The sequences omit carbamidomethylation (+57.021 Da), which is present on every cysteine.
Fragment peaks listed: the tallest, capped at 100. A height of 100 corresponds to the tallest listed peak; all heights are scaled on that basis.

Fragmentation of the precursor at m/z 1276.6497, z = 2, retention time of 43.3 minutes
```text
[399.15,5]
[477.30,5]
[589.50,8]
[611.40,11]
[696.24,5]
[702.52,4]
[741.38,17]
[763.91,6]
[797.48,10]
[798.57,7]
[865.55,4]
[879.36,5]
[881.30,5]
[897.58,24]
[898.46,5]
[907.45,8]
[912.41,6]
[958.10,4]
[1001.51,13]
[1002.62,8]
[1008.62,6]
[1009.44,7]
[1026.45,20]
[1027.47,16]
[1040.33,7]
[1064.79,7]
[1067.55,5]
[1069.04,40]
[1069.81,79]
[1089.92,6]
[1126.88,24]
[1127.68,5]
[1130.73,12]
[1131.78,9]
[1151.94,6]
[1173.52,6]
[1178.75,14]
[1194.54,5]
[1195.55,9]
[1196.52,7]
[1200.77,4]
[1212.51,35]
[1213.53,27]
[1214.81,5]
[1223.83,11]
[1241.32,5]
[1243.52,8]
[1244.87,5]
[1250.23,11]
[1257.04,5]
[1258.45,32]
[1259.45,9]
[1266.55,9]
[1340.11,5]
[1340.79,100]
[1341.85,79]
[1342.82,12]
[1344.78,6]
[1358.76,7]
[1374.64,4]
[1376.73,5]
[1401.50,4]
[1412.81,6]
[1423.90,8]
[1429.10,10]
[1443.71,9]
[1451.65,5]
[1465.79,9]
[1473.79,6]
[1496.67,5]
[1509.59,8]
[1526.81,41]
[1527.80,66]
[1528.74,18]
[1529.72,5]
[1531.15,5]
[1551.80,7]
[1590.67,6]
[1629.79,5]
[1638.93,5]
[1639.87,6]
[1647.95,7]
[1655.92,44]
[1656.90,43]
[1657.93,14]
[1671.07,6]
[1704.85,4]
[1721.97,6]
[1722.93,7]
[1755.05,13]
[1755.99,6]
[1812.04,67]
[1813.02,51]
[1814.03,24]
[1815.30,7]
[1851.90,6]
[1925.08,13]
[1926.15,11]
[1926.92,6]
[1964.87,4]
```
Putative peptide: WNDPDIGVEWPIEGLELLLSEK
Posterior probability: 99%
Error: +0.1 ppm
Backbone bonds with an ion: 13 of 21
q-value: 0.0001
Taxon: Eubacterium limosum
Interpreted peaks: 399.15 = b(3)-NH3, 589.50 = y(5), 702.52 = y(6), 741.38 = b(6), 763.91 = y(13)^2+, 879.36 = b(8)-H2O, 897.58 = b(8) or y(16)-H2O^2+, 1001.51 = y(9), 1002.62 = y(9) iso1, 1009.44 = b(9)-NH3, 1026.45 = b(9), 1027.47 = b(9) iso1, 1069.04 = y(19)^2+, 1126.88 = y(20)^2+, 1130.73 = y(10), 1131.78 = y(10) iso1, 1194.54 = b(10)-H2O, 1195.55 = b(10)-NH3, 1196.52 = b(10)-NH3 iso1, 1212.51 = b(10), 1213.53 = b(10) iso1, 1340.79 = y(12), 1341.85 = y(12) iso1, 1526.81 = y(13), 1551.80 = b(13), 1590.67 = b(14)-H2O, 1638.93 = y(14)-NH3, 1639.87 = y(14)-NH3 iso1, 1655.92 = y(14), 1656.90 = y(14) iso1, 1704.85 = b(15)-NH3, 1721.97 = b(15), 1722.93 = b(15) iso1, 1755.05 = y(15), 1755.99 = y(15) iso1, 1812.04 = y(16), 1813.02 = y(16) iso1, 1925.08 = y(17), 1926.15 = y(17) iso1

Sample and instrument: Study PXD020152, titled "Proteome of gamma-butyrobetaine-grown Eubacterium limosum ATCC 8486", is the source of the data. In terms of species, the sample is from Eubacterium limosum. The sample: strain: ATCC 8486; genome: CP019962.1; material: cells; treatment: gamma-butyrobetaine as growth substrate; dose: 50 mM; medium: defined anaerobic low salt medium. The digesting enzyme was trypsin. Acquired on Orbitrap Fusion. Fragment m/z values are accurate only to about 0.5.